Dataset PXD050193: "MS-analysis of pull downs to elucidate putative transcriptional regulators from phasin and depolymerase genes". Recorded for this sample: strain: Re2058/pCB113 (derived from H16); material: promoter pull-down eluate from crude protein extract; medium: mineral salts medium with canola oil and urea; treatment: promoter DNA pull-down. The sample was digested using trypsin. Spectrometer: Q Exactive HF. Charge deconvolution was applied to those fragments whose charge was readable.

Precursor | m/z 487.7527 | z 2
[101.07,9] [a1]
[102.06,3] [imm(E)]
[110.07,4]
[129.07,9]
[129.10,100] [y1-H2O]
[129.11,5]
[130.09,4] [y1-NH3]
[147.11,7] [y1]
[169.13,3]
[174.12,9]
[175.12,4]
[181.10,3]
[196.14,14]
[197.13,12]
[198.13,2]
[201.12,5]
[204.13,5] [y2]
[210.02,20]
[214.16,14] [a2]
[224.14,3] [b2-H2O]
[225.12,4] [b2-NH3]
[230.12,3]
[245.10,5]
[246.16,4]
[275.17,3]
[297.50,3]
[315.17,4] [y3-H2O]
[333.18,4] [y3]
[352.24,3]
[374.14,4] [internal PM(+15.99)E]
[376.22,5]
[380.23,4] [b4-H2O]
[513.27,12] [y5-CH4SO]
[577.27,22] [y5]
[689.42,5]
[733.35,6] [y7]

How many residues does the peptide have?
Length: 9 residues.

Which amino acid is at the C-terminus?
The residue is lysine (K).

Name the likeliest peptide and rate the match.
QIGVPM(+15.99)EGK, high, 99%

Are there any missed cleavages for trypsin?
Count: 0.

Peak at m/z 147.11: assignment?
Identity of m/z 147.11: y1 - the last residue (K), charge 1+.

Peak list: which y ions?
y1, y2, y3, y5 and y7.

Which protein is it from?
Polyisoprenoid-binding protein (H16_A3122, Q0K724), residues 43 to 51.